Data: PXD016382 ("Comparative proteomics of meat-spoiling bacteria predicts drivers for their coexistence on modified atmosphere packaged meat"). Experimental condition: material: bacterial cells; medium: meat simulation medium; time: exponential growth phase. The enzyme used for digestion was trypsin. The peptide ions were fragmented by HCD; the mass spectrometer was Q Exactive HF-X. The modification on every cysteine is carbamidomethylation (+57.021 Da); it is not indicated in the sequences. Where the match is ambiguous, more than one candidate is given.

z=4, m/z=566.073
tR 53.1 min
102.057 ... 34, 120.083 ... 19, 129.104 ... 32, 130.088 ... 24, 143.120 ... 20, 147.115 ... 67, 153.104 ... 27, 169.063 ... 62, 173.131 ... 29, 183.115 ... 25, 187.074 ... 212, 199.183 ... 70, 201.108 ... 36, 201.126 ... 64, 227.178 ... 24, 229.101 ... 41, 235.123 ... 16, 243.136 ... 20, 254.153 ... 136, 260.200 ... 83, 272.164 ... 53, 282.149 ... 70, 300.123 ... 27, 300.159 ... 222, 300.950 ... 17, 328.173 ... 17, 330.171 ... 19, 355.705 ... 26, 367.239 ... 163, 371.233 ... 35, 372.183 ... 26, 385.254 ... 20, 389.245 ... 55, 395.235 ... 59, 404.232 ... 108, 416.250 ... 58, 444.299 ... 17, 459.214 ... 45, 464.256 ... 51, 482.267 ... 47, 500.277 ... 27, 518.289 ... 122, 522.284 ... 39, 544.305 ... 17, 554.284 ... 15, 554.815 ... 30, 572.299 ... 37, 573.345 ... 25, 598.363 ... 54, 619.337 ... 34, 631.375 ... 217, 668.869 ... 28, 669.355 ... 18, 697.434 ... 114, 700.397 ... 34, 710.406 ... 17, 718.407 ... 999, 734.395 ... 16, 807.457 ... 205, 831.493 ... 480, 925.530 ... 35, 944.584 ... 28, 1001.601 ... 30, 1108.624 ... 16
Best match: KNLIEVPMVESTIPHEVIGR
Estimated probability: 0.99
Molecular formula: C100H169N27O30S
Calculated monoisotopic mass: 2260.2249 Da
Bonds covered: 10 of 19
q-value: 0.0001
Protein match: Small ribosomal subunit protein uS5 (rpsE, A0AAW9JV27)
Residues: 69-88
Taxon: Carnobacterium maltaromaticum
Order not fixed by the main ion series: K1-E5, S11-I13, V17-R20
Ions assigned:
807.46: y_7
697.43: b_6
404.23: y_7²⁺
598.36: b_5
522.28: y_14³⁺
925.53: b_8
619.34: y_11²⁺
102.06: Imm-E
554.82: y_10²⁺
668.87: y_12²⁺
355.71: y_6²⁺
573.35: y_5
444.30: y_4
710.41: y_6
1108.62: y_10
734.40: y_13²⁺